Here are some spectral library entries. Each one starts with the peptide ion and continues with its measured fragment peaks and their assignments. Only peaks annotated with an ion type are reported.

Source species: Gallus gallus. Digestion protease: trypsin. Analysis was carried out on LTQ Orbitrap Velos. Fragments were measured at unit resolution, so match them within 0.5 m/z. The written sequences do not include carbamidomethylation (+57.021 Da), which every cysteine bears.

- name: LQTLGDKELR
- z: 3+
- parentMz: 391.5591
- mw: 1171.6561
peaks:
225.15 : 5 = b2-NH3
242.08 : 5 = b2
288.11 : 5 = y2
343.11 : 3 = b3
359.32 : 9 = y6^2
466.52 : 100 = y8^2
521.31 : 10 = y9-H2O^2
530.48 : 27 = y9^2
Conf.: 99%